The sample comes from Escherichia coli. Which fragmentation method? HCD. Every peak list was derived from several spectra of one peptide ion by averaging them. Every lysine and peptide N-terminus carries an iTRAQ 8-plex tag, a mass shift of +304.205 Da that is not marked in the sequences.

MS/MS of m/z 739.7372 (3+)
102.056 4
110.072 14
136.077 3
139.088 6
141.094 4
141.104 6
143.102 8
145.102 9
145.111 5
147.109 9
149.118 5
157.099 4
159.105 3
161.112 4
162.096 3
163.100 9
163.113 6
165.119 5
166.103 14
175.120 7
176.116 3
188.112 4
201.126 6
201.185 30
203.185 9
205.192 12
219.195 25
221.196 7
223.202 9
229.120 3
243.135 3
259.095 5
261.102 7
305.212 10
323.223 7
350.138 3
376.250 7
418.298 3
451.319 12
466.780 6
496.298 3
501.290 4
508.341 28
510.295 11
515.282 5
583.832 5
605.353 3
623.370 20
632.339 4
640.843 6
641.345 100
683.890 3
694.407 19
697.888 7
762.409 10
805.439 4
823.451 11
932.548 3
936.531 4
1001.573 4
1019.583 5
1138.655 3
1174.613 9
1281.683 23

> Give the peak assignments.
y1 +K	451.319
y2 +G	508.341
y3 +N(+0.98)	623.370
y4 +A	694.407
y5 +E	823.451
y6 +I	936.531
b1 +L	418.298
b6	932.548
b6^2	466.780
b7 +S	1019.583
b7^2	510.295
b8^2 +F	583.832
b9 +D	1281.683
b9^2	641.345
b10^2 +I	697.888
b11^2 +E	762.409
y3-18	605.353
y5-18	805.439
b7-18	1001.573
b7-18^2	501.290
b9-18^2	632.339
int DI-28	201.126
int DI	229.120
int IE	243.135
int SFD	350.138
imm(E)	102.056
intact tag	305.212

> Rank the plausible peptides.
LRGETASFDIEAN(+0.98)GK (almost certain)

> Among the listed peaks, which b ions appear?
b1, b6, b7, b8, b9, b10 and b11.